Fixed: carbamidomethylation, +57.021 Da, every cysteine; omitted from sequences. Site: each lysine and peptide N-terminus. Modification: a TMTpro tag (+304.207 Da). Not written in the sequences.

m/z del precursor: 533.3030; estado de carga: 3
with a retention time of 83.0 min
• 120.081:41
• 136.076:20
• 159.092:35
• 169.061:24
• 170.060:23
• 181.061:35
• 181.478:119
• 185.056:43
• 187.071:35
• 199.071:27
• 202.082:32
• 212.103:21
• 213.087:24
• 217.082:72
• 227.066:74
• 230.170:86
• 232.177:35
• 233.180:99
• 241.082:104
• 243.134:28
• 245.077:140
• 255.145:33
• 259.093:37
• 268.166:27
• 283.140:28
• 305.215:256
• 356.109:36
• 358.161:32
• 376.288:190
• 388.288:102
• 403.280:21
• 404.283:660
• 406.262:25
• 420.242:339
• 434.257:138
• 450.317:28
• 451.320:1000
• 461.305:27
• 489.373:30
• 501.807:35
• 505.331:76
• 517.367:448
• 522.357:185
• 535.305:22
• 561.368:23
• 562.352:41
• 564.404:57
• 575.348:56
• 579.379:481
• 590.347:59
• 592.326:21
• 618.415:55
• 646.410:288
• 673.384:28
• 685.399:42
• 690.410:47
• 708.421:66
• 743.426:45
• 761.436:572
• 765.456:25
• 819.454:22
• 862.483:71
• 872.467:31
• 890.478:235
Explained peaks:
y1	451.320
y2	522.357
y3	579.379
y4	708.421
b1	404.283
b2	517.367
b3	646.410
b4	761.436
b5	890.478
y2-NH3	505.331
y3-H2O	561.368
y3-NH3	562.352
y4-H2O	690.410
y5-H2O	819.454
b4-H2O	743.426
b5-H2O	872.467
a1	376.288
a2	489.373
a3	618.415
a5	862.483
int. EG-H2O	169.061
int. EG	187.071
int. ED-CO	217.082
int. ED-H2O	227.066
int. EE-H2O	241.082
int. LE	243.134
int. ED	245.077
int. EE	259.093
int. LED	358.161
whole tag	305.215
Peptide matches:
  VLEDEEGAK (confidence 99%)
Modifications: only the fixed ones | Formula: C57[13C]14H118N12[15N]4O24 | Calculated monoisotopic mass: 1596.8856 Da | Intensity explained: 75% | Backbone bonds with an ion: 8 of 8 | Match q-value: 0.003 | Protein match: Exosome complex exonuclease RRP42 (Exosc7, Q9D0M0) | Protein positions: 170-178 | Observed mass: 1596.887 Da

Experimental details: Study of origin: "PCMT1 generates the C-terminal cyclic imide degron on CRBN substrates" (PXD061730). Organisms in this study: Homo sapiens and Mus musculus. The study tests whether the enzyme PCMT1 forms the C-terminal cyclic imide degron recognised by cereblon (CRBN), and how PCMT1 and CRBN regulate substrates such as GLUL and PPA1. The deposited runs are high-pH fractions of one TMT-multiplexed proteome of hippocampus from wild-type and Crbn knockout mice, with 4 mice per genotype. Conditions of this sample: run type: fraction series; material: hippocampus; tmt channels: wild type and Crbn knockout mice (4 each); fraction: 7. Enzymatic digestion was performed using trypsin. Instrument: Orbitrap Eclipse; fragmentation: HCD.